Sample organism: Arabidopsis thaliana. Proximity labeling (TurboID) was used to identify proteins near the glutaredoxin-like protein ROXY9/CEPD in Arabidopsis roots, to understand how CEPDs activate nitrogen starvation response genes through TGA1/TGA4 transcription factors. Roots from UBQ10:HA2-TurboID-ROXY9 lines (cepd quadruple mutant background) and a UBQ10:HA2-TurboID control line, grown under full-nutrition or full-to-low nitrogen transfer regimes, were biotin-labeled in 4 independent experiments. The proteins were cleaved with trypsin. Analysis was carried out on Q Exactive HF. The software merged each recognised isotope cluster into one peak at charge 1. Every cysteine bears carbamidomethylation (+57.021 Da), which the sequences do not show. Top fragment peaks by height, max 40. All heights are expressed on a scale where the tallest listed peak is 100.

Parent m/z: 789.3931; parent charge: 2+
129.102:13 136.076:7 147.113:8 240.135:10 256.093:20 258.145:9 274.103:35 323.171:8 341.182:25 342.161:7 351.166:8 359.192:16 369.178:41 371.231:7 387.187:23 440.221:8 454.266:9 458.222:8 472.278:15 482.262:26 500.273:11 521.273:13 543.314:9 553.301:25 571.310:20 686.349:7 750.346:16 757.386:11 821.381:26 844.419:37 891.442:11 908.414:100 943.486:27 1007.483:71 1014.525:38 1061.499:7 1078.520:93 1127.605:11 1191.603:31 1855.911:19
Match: EGSLLAVSANDNM[Oxidation]IK
Certainty: confident
Mods: oxidation on M13 | Formula: C65H112N18O25S | Monoisotopic mass: 1576.7767 Da | Precursor error: -3.2 ppm | Share of listed intensity explained: 88% | Bonds covered: 9 of 14 | Precursor neutral mass: 1576.772 Da | Order not shown by the fragments: E1-S3, N10-D11, N12-I14
Assigned peaks: 129.102: y1-H2O; 147.113: y1; 240.135: internal GSL-H2O; 256.093: b3-H2O; 258.145: internal GSL; 274.103: b3; 359.192: a4; 369.178: b4-H2O; 371.231: internal GSLL; 387.187: b4; 472.278: a5; 482.262: b5-H2O; 500.273: b5; 521.273: y4; 543.314: a6; 553.301: b6-H2O; 571.310: b6; 686.349: y6-CH4SO; 750.346: y6; 757.386: y7-CH4SO; 821.381: y7; 844.419: y8-CH4SO; 908.414: y8; 943.486: y9-CH4SO; 1007.483: y9; 1014.525: y10-CH4SO; 1061.499: y10-NH3; 1078.520: y10; 1127.605: y11-CH4SO; 1191.603: y11